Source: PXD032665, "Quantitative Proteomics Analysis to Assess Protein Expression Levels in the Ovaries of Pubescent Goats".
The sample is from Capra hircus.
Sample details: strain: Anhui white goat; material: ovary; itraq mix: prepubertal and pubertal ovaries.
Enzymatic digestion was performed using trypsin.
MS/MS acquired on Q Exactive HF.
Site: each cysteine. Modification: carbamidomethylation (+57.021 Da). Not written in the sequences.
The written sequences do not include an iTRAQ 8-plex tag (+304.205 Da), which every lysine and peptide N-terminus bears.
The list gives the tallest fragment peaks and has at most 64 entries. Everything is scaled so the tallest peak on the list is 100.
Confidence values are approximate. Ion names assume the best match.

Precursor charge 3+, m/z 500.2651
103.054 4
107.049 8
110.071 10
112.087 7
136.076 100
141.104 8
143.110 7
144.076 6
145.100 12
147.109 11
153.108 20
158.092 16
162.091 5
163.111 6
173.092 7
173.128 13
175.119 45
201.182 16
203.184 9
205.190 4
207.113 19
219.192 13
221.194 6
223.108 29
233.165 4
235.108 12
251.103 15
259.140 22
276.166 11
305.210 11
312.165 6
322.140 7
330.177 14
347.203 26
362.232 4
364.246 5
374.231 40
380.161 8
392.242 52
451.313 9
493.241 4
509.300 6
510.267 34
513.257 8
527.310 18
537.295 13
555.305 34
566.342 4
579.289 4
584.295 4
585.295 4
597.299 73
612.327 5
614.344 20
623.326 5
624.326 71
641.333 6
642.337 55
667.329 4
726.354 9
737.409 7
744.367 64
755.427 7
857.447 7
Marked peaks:
- y1, 175.119
- y2, 276.166
- y3, 347.203
- y4, 510.267
- y5, 597.299
- y6, 744.367
- y7, 857.447
- b1, 392.242
- b2, 555.305
- b3, 642.337
- b4, 755.427
- y1-NH3, 158.092
- y2-NH3, 259.140
- y3-NH3, 330.177
- y4-NH3, 493.241
- y5-H2O, 579.289
- y6-H2O, 726.354
- b2-H2O, 537.295
- b3-H2O, 624.326
- b4-H2O, 737.409
- a1, 364.246
- a2, 527.310
- a3, 614.344
- AT internal, 173.092
- FS-CO internal, 207.113
- YS-CO internal, 223.108
- FS internal, 235.108
- YS internal, 251.103
- SYA internal, 322.140
- R-NH3 immonium, 112.087
- Y immonium, 136.076
- tag ion, 305.210
Top hit: SYSIFSYATR
Probability: 99%
PTMs: only the fixed ones
Molecular formula: C62[13C]7H103N16[15N]O20
Error: -2.4 ppm
Bonds covered: 9 of 9
Stretches of unproven order: none